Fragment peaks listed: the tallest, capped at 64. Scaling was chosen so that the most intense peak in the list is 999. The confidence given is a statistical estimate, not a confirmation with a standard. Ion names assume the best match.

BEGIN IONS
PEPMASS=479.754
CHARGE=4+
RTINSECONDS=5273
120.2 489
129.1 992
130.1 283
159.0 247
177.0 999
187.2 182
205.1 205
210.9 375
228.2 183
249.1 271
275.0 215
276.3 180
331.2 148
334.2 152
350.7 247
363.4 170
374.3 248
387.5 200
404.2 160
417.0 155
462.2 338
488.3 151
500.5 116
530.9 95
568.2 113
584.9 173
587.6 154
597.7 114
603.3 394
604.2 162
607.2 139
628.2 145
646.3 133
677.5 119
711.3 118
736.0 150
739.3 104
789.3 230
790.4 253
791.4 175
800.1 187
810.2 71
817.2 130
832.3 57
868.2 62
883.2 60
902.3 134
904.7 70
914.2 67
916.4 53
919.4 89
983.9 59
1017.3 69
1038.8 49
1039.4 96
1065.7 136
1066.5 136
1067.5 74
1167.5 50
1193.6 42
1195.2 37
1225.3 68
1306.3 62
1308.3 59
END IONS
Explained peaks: y2 +KK at 275.0, y3 +V at 374.3, y4 +N at 488.3, y5 +D at 603.3, y6 +W at 789.3, y8 +YL at 1065.7, y9 +K at 1193.6, y9 2+ at 597.7, y12 2+ +EEF at 800.1, y1-H2O at 129.1, y14 2+ or y7 at 902.3, imm F at 120.2, imm W at 159.0, y5 isotope at 604.2
Interpretation: LGFEEFKYLWDNVKK [near certain]
Modifications: none
Explained intensity: 33%
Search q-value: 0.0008
Protein's organism: Xenopus laevis
Residues whose order the peaks leave open: L1-F3, E4-F6, Y8-L9

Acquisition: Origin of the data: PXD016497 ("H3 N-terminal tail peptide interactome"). Organism(s): Xenopus laevis. Sample details: material: egg extract; extract: biotinylated H3.3 N-terminal tail peptide pull-down, streptavidin beads. The proteins underwent trypsin digestion. Spectra were acquired by HCD fragmentation; the instrument was Orbitrap Fusion. The fragment scans are low resolution (about ±0.5 m/z).